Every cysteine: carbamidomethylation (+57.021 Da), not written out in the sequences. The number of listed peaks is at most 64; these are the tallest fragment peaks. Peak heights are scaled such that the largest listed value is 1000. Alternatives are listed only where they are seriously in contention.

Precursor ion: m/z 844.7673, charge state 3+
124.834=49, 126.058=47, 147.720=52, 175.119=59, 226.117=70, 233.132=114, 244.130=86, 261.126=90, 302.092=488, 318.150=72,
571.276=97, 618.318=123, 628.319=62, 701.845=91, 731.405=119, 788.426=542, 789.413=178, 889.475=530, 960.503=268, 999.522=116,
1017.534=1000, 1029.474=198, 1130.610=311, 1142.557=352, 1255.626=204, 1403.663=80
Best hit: DKPTELETDLIM[Oxidation]IGATGLNTVER, probability 0.99
Modified residues: oxidation on M12; Molecular formula: C107H182N28O40S; Intensity explained: 83%; Backbone bonds with an ion: 13 of 22; Protein match: Universal stress protein (BSQ49_04600, A0A3S6QNS9); Observed mass: 2531.280 Da; Order not shown by the fragments: D1-K2, P3-E5, L6-D9, N19-E22
Fragment ions:
175.119,y1
618.318,y5
731.405,y6
788.426,y7
889.475,y8
960.503,y9
1017.534,y10
1130.610,y11
244.130,b2
571.276,b5
1029.474,b9
1142.557,b10
1255.626,b11
628.319,b11 2+
701.845,b12 2+
999.522,y10-H2O
226.117,b2-H2O
233.132,int IM[Oxidation]-CO
261.126,int IM[Oxidation]
318.150,int M[Oxidation]IG

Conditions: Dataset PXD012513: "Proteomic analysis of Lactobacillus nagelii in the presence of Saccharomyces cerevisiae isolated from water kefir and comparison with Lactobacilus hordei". The proteins were cleaved with trypsin. MS2 spectra: HCD, acquired on Q Exactive HF.